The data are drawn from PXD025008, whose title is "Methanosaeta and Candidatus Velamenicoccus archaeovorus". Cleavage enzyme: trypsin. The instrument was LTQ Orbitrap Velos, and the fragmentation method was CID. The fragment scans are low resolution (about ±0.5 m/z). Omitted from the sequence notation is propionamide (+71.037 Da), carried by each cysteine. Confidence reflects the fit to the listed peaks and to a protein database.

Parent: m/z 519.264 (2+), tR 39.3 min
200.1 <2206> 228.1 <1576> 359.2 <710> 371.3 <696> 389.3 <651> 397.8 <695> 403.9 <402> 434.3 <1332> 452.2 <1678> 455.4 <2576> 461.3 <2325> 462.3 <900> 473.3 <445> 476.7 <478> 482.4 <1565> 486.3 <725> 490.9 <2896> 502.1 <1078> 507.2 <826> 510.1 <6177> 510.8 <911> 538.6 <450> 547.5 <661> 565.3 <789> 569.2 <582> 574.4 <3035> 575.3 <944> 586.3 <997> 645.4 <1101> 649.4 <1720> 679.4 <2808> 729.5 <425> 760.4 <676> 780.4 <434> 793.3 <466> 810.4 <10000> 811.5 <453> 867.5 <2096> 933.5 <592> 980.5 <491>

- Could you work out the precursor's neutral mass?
  Result 1036.513 Da; calc: (m/z − 1.00728) × 2.

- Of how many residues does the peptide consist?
  The peptide is 8 residues long.

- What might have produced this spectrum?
  #1 NIMNLYNR | 99%

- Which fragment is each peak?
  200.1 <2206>[a2] 228.1 <1576>[b2] 359.2 <710>[b3] 371.3 <696>[?] 389.3 <651>[?] 397.8 <695>[?] 403.9 <402>[?] 434.3 <1332>[y3-H2O] 452.2 <1678>[y3] 455.4 <2576>[?] 461.3 <2325>[?] 462.3 <900>[?] 473.3 <445>[b4] 476.7 <478>[?] 482.4 <1565>[?] 486.3 <725>[?] 490.9 <2896>[?] 502.1 <1078>[?] 507.2 <826>[?] 510.1 <6177>[p-H2O++] 510.8 <911>[?] 538.6 <450>[?] 547.5 <661>[?] 565.3 <789>[y4] 569.2 <582>[?] 574.4 <3035>[?] 575.3 <944>[?] 586.3 <997>[b5] 645.4 <1101>[?] 649.4 <1720>[?] 679.4 <2808>[y5] 729.5 <425>[?] 760.4 <676>[?] 780.4 <434>[?] 793.3 <466>[y6-NH3] 810.4 <10000>[y6] 811.5 <453>[y6 isotope] 867.5 <2096>[?] 933.5 <592>[?] 980.5 <491>[?]